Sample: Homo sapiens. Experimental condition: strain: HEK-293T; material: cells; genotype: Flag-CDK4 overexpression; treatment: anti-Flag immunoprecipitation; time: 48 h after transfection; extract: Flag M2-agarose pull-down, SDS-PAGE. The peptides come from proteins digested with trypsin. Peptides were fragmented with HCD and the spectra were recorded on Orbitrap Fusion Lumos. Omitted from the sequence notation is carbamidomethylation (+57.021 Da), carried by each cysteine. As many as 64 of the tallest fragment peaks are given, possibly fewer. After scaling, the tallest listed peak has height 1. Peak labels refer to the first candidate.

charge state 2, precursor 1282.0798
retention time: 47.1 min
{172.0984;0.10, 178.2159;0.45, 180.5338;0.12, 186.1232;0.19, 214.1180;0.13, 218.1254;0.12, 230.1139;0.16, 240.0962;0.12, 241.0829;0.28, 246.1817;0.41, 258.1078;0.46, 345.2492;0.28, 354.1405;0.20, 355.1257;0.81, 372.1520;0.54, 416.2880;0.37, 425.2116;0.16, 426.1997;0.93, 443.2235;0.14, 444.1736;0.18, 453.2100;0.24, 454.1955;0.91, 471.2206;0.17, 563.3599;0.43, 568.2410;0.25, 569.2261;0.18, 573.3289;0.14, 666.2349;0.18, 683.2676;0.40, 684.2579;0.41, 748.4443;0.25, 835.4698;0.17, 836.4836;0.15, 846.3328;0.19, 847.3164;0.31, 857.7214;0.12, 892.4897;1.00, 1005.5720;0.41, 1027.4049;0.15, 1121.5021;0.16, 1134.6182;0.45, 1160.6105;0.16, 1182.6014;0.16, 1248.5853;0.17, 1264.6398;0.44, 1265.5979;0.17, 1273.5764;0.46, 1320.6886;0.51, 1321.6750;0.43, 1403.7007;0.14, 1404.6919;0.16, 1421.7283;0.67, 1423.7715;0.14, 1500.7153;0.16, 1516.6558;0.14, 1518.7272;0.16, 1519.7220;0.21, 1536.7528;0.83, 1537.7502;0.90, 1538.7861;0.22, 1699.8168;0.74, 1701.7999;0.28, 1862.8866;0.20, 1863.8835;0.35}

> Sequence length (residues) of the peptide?
The peptide has 23 residues.

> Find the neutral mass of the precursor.
(m/z − 1.00728) × 2 = 2562.145 Da.

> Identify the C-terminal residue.
Lysine, i.e. K.

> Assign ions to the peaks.
246.1817 y2 +VK | 345.2492 y3 +V | 416.2880 y4 +A | 563.3599 y5 +F | 748.4443 y7 +GQ | 835.4698 y8 +S | 892.4897 y9 +G | 1005.5720 y10 +L | 1134.6182 y11 +E | 1320.6886 y13 +GE | 1421.7283 y14 +T | 1536.7528 y15 +D | 1699.8168 y16 +Y | 1862.8866 y17 +Y | 258.1078 b2 +QE | 372.1520 b3 +N | 471.2206 b4 +V | 1027.4049 b8 | 1404.6919 y14-NH3 | 1519.7220 y15-NH3 | 240.0962 b2-H2O | 241.0829 b2-NH3 | 354.1405 b3-H2O | 355.1257 b3-NH3 | 453.2100 b4-H2O | 454.1955 b4-NH3 | 568.2410 b5-H2O | 569.2261 b5-NH3 | 683.2676 b6-H2O | 846.3328 b7-H2O | 847.3164 b7-NH3 | 230.1139 a2 | 443.2235 a4 | 1273.5764 precursor-NH3++ | 186.1232 int. NV-CO | 214.1180 int. NV | 444.1736 int. NVDD | 1537.7502 y15 iso1 | 1863.8835 y17 iso1

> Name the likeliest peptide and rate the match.
QENVDDYYDTGEELGSGQFAVVK [very strong, 99%]

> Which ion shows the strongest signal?
The ion at m/z 892.4897 is y9, corresponding to the last 9 residues (GSGQFAVVK), charge 1+.